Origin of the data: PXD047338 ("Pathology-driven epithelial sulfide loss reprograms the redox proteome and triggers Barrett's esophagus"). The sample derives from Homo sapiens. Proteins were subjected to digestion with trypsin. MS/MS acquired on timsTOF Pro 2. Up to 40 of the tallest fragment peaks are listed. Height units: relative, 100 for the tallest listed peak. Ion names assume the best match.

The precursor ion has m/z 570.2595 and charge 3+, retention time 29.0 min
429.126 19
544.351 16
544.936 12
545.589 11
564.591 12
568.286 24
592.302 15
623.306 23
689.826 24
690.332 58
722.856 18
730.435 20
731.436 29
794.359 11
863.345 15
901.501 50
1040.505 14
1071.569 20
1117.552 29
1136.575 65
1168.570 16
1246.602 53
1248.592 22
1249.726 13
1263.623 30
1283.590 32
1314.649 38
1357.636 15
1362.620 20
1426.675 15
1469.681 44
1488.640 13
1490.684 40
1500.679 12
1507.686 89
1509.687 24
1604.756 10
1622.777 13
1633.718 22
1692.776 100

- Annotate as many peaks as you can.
  544.35 y4, 730.44 y5, 901.50 y7, 568.29 y9(2+), 1263.62 y10, 689.83 y11(2+), 1507.69 y12, 1071.57 y9-64, 1117.55 y9-18, 1246.60 y10-17, 623.31 y10-18(2+), 1314.65 y11-64, 1490.68 y12-17, 429.13 b4-17, 564.59 p-17(3+)

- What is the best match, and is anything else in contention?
  SNEDQSM[Oxidation]GNWQIKR (99%)

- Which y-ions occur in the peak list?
  y4, y5, y7, y9, y10, y11 and y12.